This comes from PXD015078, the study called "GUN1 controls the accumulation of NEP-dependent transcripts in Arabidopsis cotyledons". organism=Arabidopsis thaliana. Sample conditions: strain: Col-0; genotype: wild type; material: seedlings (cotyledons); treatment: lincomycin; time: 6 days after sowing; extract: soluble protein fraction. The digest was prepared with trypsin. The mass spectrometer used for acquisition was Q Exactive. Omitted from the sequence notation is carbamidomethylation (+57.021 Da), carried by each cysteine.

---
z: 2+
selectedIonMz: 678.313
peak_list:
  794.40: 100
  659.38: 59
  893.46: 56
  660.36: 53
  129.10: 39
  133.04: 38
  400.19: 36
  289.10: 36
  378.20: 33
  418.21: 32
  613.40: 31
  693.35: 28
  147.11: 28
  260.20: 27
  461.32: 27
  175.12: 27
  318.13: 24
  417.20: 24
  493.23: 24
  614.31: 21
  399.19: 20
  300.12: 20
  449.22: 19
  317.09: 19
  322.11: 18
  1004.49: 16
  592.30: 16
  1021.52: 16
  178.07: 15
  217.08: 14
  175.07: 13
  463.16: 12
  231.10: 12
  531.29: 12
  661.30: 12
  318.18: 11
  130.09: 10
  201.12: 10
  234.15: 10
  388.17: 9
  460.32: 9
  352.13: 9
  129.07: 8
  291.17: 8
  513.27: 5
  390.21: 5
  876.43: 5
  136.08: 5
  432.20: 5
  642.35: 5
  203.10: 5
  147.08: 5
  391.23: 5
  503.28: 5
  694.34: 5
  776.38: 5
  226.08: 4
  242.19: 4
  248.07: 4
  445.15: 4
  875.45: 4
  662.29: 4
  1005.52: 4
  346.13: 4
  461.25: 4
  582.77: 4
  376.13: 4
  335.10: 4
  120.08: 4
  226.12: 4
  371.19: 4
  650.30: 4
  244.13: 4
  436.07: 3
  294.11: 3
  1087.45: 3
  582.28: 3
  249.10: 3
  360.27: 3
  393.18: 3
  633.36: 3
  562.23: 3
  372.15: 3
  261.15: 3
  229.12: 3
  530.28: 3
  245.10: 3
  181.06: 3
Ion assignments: y8 at 794.40 | y9 at 893.46 | y1-H2O at 129.10 | imm(C(cam)) at 133.04 | y4 at 378.20 | y7 at 693.35 | y1 at 147.11 | internal TTVD at 417.20 | y5 at 493.23 | b3-H2O at 317.09 | y10-NH3 at 1004.49 | y6 at 592.30 | y10 at 1021.52 | b2 at 175.07 | b4 at 463.16 | y1-NH3 at 130.09 | y2 at 234.15 | internal CQV at 388.17 | y3 at 291.17 | y9-NH3 at 876.43 | a2 at 147.08 | y8-H2O at 776.38 | b4-H2O at 445.15 | y9-H2O at 875.45 | y11-NH3²⁺ at 582.77 | internal SCQ at 376.13 | b3 at 335.10 | y11-H2O²⁺ at 582.28 | b5 at 562.23
Assignment: SSCQVTTVDSGSK
Est. probability: 99%
Elemental formula: C52H90N16O24S
Calculated mass: 1354.6035 Da
Intensity explained: 44%
Cleavages seen: 11 of 12
Stretches of unproven order: none